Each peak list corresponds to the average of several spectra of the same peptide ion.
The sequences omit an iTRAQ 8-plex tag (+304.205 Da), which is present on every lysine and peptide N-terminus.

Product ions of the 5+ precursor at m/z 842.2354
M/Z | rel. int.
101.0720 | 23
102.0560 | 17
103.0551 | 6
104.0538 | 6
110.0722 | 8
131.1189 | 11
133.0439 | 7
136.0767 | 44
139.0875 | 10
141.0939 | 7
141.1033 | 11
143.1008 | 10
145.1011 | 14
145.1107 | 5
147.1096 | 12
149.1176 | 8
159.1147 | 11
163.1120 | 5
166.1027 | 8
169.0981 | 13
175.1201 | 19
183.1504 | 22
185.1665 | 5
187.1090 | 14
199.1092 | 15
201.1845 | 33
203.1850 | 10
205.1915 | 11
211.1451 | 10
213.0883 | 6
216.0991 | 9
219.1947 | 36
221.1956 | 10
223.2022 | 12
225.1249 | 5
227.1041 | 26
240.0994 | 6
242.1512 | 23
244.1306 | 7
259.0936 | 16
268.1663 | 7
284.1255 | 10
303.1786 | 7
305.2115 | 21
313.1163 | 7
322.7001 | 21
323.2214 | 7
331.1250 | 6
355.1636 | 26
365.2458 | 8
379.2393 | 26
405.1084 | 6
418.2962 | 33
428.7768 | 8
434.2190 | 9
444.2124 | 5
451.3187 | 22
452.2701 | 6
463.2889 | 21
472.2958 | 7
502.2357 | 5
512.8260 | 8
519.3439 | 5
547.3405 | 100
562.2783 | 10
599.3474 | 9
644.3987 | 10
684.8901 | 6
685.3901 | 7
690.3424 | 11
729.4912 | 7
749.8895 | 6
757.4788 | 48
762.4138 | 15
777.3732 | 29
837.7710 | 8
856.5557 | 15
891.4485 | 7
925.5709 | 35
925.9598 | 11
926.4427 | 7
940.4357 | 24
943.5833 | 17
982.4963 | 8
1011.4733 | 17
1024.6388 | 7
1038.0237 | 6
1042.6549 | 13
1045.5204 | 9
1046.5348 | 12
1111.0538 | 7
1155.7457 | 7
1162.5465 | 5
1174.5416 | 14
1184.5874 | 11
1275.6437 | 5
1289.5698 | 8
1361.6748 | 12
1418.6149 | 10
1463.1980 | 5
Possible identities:
1. LEPIVSVLQSDPEQFEQLKEDYAYSQQMQR - 0.99
Mods: only the fixed ones; Protein: Chromosome partition protein MukB (mukB, P22523); Location: 922-951
Fragment matches:
m/z 101.07: Imm-Q
m/z 102.06: Imm-E
m/z 104.05: Imm-M
m/z 136.08: Imm-Y
m/z 159.11: int(VS-CO)
m/z 169.10: int(VS-H2O)
m/z 175.12: y1
m/z 183.15: int(PI-CO)
m/z 187.11: int(VS)
m/z 199.11: int(EP-CO)
m/z 211.15: int(PI)
m/z 213.09: int(DP)
m/z 216.10: int(QS)
m/z 227.10: int(EP)
m/z 242.15: int(LQ)
m/z 303.18: y2
m/z 305.21: tag ion
m/z 313.12: int(QSD-H2O)
m/z 331.13: int(QSD)
m/z 355.16: int(PEQ)
m/z 418.30: b1
m/z 434.22: y3
m/z 444.21: int(LQSD)
m/z 502.24: int(PEQF)
m/z 519.34: a2
m/z 547.34: b2
m/z 562.28: y4
m/z 644.40: b3
m/z 690.34: y5
m/z 729.49: a4
m/z 757.48: b4
m/z 777.37: y6
m/z 856.56: b5
m/z 925.57: b6-H2O
m/z 925.96: y12++
m/z 940.44: y7
m/z 943.58: b6
m/z 982.50: y13++
m/z 1011.47: y8
m/z 1024.64: b7-H2O
m/z 1038.02: y14-NH3++
m/z 1042.65: b7
m/z 1046.53: y14++
m/z 1111.05: y15++
m/z 1155.75: b8
m/z 1174.54: y9
m/z 1184.59: y16++
m/z 1289.57: y10
m/z 1361.67: y19++
m/z 1418.61: y11

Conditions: The sample is from Escherichia coli. Fragmentation by HCD.